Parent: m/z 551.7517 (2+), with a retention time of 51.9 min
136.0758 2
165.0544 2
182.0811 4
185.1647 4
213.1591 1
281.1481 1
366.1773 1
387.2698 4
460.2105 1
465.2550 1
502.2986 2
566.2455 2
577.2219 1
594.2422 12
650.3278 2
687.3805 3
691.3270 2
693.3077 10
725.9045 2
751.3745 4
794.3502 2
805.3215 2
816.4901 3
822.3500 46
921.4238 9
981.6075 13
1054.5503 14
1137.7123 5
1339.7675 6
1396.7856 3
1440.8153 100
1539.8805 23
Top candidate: [Formyl]-NQWHVEVY 85%; another sequence or form 15%
Modified residues: formylation on the N-terminus | Monoisotopic mass: 1101.4880 Da | Cleavages seen: 4 of 7 | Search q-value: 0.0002 | Order taken from the database: N1-H4
Ion assignments: y1 at 182.0811 | y2 at 281.1481 | b4 at 594.2422 | b5 at 693.3077 | b6 at 822.3500 | b7 at 921.4238 | b4-NH3 at 577.2219 | b6-NH3 at 805.3215 | a4 at 566.2455 | internal-HVE at 366.1773 | immonium Y at 136.0758

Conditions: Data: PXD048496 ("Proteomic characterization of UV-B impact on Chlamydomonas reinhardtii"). The analysed material came from Chlamydomonas reinhardtii. Recorded for this sample: material: cells, membrane-enriched pellet; treatment: UV-B; time: 16 h; medium: High Salt Medium. Proteins were subjected to digestion with trypsin. MS instrument: Q Exactive HF.